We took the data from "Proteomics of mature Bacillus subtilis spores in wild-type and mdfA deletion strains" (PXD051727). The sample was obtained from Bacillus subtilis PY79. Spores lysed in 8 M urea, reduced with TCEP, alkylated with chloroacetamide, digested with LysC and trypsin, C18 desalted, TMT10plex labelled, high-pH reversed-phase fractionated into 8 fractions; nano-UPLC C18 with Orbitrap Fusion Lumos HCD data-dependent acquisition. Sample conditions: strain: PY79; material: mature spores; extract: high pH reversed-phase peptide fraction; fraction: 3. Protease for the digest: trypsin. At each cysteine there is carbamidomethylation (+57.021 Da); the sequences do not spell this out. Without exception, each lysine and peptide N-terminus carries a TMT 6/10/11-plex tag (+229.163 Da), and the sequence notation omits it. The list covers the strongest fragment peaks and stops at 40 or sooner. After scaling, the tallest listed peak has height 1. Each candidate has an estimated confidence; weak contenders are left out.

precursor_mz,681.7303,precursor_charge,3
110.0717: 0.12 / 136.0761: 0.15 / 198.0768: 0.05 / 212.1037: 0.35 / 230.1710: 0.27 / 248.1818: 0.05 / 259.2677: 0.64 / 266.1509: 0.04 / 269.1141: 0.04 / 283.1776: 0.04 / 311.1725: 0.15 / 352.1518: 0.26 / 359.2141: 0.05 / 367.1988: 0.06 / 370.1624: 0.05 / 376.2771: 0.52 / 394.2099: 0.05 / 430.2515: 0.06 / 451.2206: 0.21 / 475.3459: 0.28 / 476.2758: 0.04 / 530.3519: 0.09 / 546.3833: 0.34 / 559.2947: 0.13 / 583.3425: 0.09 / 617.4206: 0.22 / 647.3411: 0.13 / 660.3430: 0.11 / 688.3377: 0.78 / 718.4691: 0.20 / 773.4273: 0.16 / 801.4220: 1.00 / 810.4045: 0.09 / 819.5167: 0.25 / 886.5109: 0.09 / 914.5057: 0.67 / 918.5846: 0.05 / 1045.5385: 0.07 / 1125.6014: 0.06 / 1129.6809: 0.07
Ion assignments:
mz,ion
212.1037,internal-PN
230.1710,cleaved tag
311.1725,internal-PNV
359.2141,b1
376.2771,y1
430.2515,b2
475.3459,y2
546.3833,y3
559.2947,b3
617.4206,y4
660.3430,a4
688.3377,b4
718.4691,y5
773.4273,a5
801.4220,b5
819.5167,y6
886.5109,a6
914.5057,b6
918.5846,y7
1125.6014,b8
1129.6809,y9
Suggested sequence: EAEELIPNVTTAAVK
Confidence in the match: 0.99
Modified residues: only the fixed ones
Monoisotopic mass: 2042.1665 Da
Error: +1.2 ppm
Explained intensity: 72%
Protein match: D-aminopeptidase (dppA, P26902)
Position in protein: 160-174
Measured neutral mass: 2042.169 Da